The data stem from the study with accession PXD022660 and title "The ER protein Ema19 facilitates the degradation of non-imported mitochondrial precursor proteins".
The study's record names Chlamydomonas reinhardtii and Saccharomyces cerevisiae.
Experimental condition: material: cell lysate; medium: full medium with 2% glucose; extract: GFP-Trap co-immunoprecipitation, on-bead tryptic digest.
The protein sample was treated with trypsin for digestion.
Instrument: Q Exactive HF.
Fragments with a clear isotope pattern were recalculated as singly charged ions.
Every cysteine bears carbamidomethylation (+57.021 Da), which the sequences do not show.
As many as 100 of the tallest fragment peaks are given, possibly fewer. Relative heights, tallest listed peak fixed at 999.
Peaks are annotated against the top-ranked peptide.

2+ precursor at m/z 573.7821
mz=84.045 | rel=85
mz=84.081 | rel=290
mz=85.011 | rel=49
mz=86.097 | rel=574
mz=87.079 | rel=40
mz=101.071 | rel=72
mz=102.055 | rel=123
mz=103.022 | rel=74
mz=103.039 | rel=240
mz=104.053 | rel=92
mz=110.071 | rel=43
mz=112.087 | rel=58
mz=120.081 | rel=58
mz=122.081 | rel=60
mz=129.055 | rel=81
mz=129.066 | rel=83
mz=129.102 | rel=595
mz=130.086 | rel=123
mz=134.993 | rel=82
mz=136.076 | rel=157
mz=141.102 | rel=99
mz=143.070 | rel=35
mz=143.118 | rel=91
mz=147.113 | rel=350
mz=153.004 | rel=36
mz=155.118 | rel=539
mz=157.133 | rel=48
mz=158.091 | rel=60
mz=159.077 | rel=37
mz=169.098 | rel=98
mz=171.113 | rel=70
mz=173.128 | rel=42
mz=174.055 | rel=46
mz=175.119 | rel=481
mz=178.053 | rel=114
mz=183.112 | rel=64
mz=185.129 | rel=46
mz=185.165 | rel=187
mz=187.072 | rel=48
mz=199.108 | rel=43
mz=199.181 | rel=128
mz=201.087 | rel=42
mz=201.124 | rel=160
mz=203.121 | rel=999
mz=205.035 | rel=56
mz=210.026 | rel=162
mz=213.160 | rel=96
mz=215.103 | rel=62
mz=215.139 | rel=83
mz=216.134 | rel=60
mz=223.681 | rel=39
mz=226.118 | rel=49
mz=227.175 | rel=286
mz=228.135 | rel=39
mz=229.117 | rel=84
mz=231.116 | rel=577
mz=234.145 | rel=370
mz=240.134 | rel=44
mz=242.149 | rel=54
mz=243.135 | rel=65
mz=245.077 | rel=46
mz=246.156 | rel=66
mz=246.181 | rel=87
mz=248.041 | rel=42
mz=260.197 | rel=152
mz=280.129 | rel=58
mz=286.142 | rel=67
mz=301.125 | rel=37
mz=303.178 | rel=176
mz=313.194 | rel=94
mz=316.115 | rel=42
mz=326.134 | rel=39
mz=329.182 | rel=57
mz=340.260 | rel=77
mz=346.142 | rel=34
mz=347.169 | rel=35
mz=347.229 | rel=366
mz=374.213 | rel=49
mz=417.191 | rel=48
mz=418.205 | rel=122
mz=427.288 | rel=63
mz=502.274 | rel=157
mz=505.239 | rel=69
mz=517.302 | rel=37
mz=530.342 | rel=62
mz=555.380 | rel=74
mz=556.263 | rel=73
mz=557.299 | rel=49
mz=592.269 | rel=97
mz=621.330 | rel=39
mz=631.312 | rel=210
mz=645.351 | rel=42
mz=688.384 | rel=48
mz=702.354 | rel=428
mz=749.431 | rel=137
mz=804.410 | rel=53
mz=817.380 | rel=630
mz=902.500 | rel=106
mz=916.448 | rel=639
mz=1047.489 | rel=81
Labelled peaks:
175.119: y1 +R
246.156: y2 +A
374.213: y3 +Q
502.274: y4 +Q
631.312: y5 +E
702.354: y6 +A
817.380: y7 +D
916.448: y8 +V
1047.489: y9 +M
231.116: b2 +VM
158.091: y1-NH3
203.121: a2
286.142: VDA internal
316.115: DAE internal
346.142: MVD internal
84.045: immonium E-H2O
101.071: immonium Q
102.055: immonium E
104.053: immonium M
112.087: immonium R-NH3
Leading candidate: VMVDAEQQAR
Reliability: 99%
Formula: C46H79N15O17S | Precursor error: -0.2 ppm | Share of listed intensity explained: 36% | Bonds covered: 9 of 9 | Protein: DNA-binding protein RAP1 (RAP1, P11938) | Order not shown by the fragments: none